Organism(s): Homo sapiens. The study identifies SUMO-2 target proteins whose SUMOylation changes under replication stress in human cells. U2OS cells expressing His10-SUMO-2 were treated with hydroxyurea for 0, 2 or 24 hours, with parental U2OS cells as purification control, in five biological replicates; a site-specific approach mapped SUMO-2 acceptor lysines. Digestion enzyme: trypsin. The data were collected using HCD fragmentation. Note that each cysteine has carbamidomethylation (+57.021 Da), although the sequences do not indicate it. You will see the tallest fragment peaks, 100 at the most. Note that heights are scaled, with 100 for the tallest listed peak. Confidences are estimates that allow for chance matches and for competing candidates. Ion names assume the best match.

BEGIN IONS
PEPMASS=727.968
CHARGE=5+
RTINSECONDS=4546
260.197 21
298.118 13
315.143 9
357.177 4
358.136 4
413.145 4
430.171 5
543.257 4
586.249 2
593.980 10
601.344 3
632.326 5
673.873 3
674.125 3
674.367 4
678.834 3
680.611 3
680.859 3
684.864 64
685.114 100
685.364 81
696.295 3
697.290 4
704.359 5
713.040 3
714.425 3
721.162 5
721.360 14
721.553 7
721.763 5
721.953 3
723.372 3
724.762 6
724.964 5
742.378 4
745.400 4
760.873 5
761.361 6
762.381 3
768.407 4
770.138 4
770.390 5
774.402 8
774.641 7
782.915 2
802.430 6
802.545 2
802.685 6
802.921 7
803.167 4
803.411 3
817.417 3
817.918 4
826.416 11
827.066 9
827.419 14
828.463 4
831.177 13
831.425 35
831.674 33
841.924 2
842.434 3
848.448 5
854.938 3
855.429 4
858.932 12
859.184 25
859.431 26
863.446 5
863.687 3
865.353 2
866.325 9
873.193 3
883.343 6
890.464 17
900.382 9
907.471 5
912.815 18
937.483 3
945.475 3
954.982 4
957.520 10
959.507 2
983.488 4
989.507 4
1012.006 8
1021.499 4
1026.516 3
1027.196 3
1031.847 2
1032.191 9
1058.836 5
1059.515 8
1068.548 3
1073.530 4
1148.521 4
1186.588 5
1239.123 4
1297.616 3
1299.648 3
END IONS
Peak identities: [(260.20, "y2 +IK"), (704.36, "y12++"), (768.41, "y13++ +K"), (841.92, "y14++ +F"), (890.46, "y15++ +P"), (593.98, "y15+++"), (954.98, "y16++ +E"), (1012.01, "y17++ +N"), (1068.55, "y18++ +L"), (912.82, "y23+++"), (1031.85, "y26+++ +QND"), (315.14, "b2 +WQ"), (430.17, "b3 +D"), (543.26, "b4 +I"), (900.38, "b7 +QND"), (298.12, "b2-NH3"), (413.15, "b3-NH3"), (855.43, "b14-H2O++")]
Best match: WQDIQNDPRYAILNEPFKGEMNRGNFLEIK
Certainty: 0.90
Formula: C163H247N45O48S
Calculated monoisotopic mass: 3634.7991 Da
Intensity explained: 16%
Observed mass: 3634.804 Da
Order not shown by the fragments: W1-Q2, Q5-D7, P8-I12, G19-E28, I29-K30